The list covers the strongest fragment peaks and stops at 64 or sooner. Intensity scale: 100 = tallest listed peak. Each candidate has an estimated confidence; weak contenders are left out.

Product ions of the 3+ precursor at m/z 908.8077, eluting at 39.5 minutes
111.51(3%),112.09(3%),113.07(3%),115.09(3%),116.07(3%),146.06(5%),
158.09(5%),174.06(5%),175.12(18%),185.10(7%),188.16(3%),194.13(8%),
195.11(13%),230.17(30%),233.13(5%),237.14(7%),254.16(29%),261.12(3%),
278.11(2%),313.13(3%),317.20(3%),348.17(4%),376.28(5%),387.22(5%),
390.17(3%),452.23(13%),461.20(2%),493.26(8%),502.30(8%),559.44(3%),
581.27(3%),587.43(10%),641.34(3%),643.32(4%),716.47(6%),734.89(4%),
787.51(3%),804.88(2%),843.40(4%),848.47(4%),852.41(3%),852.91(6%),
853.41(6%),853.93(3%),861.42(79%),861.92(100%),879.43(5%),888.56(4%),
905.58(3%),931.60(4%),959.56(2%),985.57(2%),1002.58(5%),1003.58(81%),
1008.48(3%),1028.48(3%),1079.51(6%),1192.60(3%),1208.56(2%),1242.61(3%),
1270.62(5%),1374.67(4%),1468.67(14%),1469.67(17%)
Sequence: (+229.16)-K(+229.16)EATDPRPYEAENAIESW(+3.99)R - strong, 90%
Monoisotopic mass: 2723.3921 Da
Share of listed intensity explained: 78%
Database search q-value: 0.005
Observed mass: 2723.401 Da
Stretches of unproven order: P6-R7, P8-Y9, N13-I15, S17-W18
Identified fragments: R-NH3 immonium 112.09, y1-NH3 158.09, y1 175.12, tag ion 230.17, internal-PY-CO 233.13, internal-PR 254.16, internal-PY 261.12, internal-SW(+3.99) 278.11, y2-NH3 348.17, internal-PYE 390.17, y3 452.23, internal-PYEA 461.20, b5²⁺ 502.30, a1 559.44, y4 581.27, b1 587.43, internal-PRPYE 643.32, b2 716.47, b3 787.51, y14-H2O²⁺ 852.41, y14-NH3²⁺ 852.91, y14-NH3²⁺+i 853.41, y14²⁺ 861.42, y14²⁺+i 861.92, y7 879.43, b4 888.56, b5-H2O 985.57, b5 1003.58, y8 1008.48, y9 1079.51, y10 1208.56, y12 1468.67, y12+i 1469.67

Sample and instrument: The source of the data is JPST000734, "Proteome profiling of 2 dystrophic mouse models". The sample material stems from Mus musculus. The sample: strain: C57BL/6 background; material: tibialis anterior muscle; health: mixed: healthy and Duchenne muscular dystrophy models; time: 16 weeks of age; multiplexed genotypes: wild type, mdx, mdx52 (3 mice each); fraction: IEF fraction 53. enzyme=trypsin. Mass spectrometer: Q Exactive. Fragmentation method: HCD.